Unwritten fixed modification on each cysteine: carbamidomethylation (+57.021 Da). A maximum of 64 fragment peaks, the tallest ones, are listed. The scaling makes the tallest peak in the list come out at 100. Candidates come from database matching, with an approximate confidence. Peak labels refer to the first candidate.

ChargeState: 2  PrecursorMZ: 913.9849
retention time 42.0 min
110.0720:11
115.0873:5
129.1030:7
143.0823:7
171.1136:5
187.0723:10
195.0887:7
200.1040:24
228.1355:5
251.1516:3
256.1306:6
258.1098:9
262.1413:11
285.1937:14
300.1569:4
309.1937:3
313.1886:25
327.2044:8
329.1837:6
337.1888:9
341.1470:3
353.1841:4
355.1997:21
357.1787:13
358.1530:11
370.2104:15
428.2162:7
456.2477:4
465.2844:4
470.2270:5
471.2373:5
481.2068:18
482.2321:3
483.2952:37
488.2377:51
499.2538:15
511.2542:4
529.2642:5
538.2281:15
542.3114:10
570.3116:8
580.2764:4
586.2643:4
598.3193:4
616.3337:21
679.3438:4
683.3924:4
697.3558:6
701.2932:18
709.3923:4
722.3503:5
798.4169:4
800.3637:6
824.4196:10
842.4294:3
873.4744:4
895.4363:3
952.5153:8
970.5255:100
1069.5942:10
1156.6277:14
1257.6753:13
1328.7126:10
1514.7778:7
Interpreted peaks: 262.14: y2 +DK, 488.24: y4 +PE, 616.33: y5 +K, 873.47: y8 +GTV, 970.53: y9 +P, 1069.59: y10 +V, 1156.63: y11 +S, 1257.68: y12 +T, 1328.71: y13 +A, 1514.78: y15 +GE, 143.08: b1 +[Carbamyl]-V, 200.10: b2 +G, 313.19: b3 +L, 370.21: b4 +G, 499.25: b5 +E, 129.10: y1-H2O, 470.23: y4-H2O, 598.32: y5-H2O, 952.52: y9-H2O, 115.09: a1, 285.19: a3, 171.11: internal GL, 187.07: internal GE, 228.14: internal GLG, 256.13: internal PGT, 258.11: internal GEA, 300.16: internal LGE, 337.19: internal KPE-H2O, 355.20: internal KPE, 357.18: internal GLGE, 483.30: internal PGTVK
Proposed sequence: [Carbamyl]-VGLGEATSVPGTVKPEDK
Confidence: 0.99
Modified residues: carbamylation on the N-terminus; Formula: C78H131N21O29; Theoretical neutral mass: 1825.9422 Da; Precursor mass error: +7.2 ppm; Share of listed intensity explained: 70%; Protein: Titin (TTN, Q8WZ42); Neutral mass: 1825.955 Da

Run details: Species sampled: Homo sapiens. Recorded for this sample: clinical group: histologically normal; time: adult; material: heart; extract: basic reversed-phase peptide fractionation; method: basic reversed-phase fractionation, LTQ Orbitrap Velos; fraction: 15. Digestion of the proteins employed trypsin. Fragmentation used: HCD.